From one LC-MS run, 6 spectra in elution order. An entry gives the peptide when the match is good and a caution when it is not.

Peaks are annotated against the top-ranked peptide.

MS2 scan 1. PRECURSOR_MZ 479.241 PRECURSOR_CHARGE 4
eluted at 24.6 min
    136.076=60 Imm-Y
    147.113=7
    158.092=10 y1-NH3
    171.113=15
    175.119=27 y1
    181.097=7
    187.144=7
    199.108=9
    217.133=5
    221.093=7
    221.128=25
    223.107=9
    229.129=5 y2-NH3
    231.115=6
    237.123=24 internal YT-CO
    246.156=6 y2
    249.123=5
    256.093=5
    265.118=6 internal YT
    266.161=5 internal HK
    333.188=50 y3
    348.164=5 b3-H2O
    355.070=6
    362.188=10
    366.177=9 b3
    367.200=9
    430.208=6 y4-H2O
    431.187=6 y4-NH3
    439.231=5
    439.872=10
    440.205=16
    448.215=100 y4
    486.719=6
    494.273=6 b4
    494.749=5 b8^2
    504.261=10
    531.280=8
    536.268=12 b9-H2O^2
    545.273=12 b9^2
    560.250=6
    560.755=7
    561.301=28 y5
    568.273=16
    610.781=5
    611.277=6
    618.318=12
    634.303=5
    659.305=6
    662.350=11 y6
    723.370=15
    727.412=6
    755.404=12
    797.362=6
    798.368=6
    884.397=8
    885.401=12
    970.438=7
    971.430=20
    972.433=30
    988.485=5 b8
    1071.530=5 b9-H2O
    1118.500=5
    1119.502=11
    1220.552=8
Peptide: LN[Deamidated]HKPFSYTYTIDSAR
Confidence in the match: highly likely, 95%
Elemental formula: C87H128N22O27
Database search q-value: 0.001

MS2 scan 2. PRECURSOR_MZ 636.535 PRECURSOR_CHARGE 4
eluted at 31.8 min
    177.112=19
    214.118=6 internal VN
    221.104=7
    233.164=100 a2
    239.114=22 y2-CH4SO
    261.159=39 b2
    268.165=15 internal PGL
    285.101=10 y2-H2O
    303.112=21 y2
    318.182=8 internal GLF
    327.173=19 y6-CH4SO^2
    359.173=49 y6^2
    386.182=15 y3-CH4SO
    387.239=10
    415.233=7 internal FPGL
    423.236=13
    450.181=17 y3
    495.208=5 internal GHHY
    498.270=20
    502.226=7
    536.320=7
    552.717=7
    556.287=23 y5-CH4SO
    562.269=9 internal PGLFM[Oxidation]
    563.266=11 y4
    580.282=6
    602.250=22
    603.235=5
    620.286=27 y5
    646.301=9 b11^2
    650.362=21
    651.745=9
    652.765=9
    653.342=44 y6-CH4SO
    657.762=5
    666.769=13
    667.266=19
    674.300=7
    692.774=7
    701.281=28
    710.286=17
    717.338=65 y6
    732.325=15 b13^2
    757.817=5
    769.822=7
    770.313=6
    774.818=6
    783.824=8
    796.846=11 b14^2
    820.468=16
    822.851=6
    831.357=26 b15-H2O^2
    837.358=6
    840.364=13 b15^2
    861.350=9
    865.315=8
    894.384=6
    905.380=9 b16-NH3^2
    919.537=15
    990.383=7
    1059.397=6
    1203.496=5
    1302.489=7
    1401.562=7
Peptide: FIVNEGHHYGHGDESFPGLFM[Oxidation]H
Confidence in the match: highly likely, 85%
Elemental formula: C116H155N31O33S
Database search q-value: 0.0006

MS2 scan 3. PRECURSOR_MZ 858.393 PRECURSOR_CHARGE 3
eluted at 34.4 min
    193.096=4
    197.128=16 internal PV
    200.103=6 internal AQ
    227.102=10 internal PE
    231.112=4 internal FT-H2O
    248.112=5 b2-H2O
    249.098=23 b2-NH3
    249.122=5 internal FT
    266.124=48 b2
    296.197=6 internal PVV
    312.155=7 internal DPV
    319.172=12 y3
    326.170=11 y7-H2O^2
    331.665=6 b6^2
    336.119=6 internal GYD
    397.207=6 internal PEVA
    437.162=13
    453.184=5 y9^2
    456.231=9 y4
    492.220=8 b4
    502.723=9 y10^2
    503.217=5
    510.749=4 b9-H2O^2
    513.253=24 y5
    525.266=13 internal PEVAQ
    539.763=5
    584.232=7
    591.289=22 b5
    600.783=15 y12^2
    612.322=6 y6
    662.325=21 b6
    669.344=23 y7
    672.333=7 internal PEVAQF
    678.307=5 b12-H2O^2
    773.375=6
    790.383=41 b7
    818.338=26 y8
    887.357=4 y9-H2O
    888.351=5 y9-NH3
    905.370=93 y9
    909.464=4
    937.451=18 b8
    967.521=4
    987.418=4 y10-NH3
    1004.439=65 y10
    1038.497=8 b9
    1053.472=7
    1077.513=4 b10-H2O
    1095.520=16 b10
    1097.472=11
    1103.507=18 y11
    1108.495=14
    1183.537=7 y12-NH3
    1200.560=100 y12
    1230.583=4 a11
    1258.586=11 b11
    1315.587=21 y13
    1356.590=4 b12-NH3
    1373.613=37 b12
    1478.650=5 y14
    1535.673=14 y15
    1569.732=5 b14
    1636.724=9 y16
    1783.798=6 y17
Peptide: HQPEVAQFTGYDPVVSC[+45.9877]GVGHGSR
Confidence in the match: highly likely, 90%

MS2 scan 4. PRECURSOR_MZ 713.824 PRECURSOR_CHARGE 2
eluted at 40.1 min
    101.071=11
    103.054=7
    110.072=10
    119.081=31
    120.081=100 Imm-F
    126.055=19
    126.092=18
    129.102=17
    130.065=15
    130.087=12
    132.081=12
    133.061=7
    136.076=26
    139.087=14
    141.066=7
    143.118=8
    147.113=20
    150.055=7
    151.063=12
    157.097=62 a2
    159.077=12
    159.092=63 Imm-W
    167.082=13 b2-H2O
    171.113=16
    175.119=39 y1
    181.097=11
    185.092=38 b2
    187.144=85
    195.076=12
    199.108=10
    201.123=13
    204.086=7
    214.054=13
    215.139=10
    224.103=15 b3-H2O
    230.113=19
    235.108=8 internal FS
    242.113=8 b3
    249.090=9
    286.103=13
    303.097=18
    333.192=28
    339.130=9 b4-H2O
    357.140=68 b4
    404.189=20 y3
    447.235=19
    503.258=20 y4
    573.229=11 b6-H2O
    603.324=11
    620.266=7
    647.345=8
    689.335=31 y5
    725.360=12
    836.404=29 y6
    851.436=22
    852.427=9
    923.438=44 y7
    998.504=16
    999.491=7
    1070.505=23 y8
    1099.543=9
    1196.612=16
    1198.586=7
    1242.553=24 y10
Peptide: [Delta:H(2)C(2)]-ASGDFSFWVNDR
Confidence in the match: more likely than not, 75%

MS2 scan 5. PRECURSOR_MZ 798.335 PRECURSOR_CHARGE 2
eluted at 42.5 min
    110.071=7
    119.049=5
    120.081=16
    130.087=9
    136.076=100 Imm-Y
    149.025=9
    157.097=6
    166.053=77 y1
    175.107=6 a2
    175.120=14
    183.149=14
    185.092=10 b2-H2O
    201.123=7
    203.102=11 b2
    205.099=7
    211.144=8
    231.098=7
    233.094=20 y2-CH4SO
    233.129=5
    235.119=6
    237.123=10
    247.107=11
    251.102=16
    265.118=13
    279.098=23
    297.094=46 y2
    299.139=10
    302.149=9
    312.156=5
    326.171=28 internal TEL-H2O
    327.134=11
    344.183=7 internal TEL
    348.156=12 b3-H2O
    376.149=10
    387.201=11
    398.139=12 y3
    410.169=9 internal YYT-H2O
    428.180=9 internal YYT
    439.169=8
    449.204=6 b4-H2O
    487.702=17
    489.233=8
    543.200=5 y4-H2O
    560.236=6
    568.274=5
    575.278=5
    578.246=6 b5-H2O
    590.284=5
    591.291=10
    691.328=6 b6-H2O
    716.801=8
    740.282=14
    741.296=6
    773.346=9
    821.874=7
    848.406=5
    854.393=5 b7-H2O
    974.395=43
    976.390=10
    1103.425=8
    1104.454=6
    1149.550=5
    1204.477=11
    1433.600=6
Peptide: TTYTELYYYTMM[Oxidation]
Confidence in the match: more likely than not, 75%

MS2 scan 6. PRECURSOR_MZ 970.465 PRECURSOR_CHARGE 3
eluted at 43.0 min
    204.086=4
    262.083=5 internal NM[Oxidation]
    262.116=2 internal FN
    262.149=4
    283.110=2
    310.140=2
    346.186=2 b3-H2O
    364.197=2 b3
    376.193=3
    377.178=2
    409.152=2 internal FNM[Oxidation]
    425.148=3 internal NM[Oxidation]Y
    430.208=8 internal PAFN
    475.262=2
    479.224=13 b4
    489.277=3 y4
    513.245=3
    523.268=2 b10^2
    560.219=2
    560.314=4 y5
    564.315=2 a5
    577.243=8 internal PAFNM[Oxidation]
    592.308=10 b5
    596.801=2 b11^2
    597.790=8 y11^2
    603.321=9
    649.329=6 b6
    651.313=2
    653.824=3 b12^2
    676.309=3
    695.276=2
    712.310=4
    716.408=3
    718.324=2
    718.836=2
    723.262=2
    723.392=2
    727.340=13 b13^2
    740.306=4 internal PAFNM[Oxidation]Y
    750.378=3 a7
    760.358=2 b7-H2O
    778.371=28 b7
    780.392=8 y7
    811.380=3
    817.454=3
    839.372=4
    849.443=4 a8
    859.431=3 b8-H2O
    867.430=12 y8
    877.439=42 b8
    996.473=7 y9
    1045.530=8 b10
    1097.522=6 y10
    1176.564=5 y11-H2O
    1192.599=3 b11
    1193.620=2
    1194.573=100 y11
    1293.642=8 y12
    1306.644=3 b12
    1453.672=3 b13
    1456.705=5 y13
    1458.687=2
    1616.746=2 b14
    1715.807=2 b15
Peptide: [Delta:H(2)C(2)]-LSHDLGEVPAFNM[Oxidation]YVPTESGYASNLR
Confidence in the match: highly likely, 85%
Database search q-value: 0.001

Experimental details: organism=Drosophila melanogaster. Conditions of this sample: material: larval hemolymph; genotype: fat body Mgat2-V5-TurboID (Golgi-targeted); treatment: wing disc ablation. Enzyme used for proteolysis: trypsin. Instrument: Q Exactive, HCD.